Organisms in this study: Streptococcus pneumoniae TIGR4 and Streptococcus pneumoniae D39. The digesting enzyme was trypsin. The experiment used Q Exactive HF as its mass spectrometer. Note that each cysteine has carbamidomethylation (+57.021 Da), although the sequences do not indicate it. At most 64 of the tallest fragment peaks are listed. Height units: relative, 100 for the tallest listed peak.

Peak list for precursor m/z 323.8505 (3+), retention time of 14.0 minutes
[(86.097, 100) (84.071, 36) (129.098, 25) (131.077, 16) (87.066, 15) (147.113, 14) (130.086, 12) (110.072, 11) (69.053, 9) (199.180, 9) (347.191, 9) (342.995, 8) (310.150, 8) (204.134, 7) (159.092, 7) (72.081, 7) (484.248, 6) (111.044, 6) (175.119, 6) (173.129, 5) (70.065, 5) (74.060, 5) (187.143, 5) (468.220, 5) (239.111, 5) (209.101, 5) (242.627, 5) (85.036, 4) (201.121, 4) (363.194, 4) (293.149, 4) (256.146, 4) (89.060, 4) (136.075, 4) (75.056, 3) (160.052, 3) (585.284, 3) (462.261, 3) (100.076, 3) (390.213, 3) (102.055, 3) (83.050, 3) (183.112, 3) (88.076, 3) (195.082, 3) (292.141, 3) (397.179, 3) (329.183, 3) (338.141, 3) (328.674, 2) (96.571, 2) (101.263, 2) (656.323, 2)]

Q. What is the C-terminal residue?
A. Lysine (K)

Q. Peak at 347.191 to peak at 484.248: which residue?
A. The interval measures 137.057 and matches histidine (H), residue mass 137.059.

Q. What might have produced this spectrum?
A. {"ILSATHAEK": "good, 95%"}

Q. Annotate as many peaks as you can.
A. 74.06 (y_1++), 86.10 (L/I immonium), 102.06 (E immonium), 110.07 (H immonium), 130.09 (y_1-NH3+), 147.11 (y_1+), 173.13 (int. LS-CO), 183.11 (int. LS-H2O), 199.18 (a_2+), 201.12 (int. LS), 209.10 (int. HA), 239.11 (int. TH), 242.63 (y_4++), 292.14 (int. ATH-H2O), 293.15 (y_5++), 310.15 (int. ATH), 328.67 (y_6++), 329.18 (y_3-H2O+), 347.19 (y_3+), 397.18 (int. SATH), 484.25 (y_4+)

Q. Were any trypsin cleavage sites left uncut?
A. None were missed.

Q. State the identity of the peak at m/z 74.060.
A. At m/z 74.060: y_1++, corresponding to the last residue (K), charge 2+.